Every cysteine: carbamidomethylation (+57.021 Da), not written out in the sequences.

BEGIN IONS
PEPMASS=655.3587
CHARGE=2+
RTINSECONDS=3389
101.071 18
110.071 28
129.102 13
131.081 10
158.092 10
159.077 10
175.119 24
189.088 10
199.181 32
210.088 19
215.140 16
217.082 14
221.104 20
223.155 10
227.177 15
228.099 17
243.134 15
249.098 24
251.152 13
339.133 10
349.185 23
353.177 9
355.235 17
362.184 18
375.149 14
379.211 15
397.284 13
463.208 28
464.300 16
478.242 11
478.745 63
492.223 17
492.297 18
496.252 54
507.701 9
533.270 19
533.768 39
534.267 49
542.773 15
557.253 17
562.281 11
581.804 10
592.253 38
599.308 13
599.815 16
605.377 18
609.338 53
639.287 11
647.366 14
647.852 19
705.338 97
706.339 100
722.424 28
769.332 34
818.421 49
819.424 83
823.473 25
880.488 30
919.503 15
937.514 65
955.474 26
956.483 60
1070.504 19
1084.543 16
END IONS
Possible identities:
1. LLQHLLEACGR - 0.99
Mods: only the fixed ones; Precursor error: +4.3 ppm; Explained intensity: 36%; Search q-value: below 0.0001; Neutral mass: 1308.703 Da; Residues the ladder does not order: A8-G10
Labelled peaks:
175.119  y1 +R
463.208  y4 +ACG
592.253  y5 +E
705.338  y6 +L
353.177  y6 2+
818.421  y7 +L
955.474  y8 +H
478.242  y8 2+
227.177  b2 +LL
355.235  b3 +Q
492.297  b4 +H
605.377  b5 +L
158.092  y1-NH3
375.149  y3-NH3
533.270  y9-H2O 2+
533.768  y9-NH3 2+
199.181  a2
464.300  a4
379.211  LQH internal
101.071  Imm-Q
110.071  Imm-H
534.267  y9-NH3 2+ 13C

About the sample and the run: The biological source of the sample is Homo sapiens. Recorded for this sample: strain: HCCLM3; material: cells; treatment: ionizing irradiation; extract: CRTC2 pull-down, tryptic digest. The digestion used trypsin. Measured on Orbitrap Eclipse (HCD).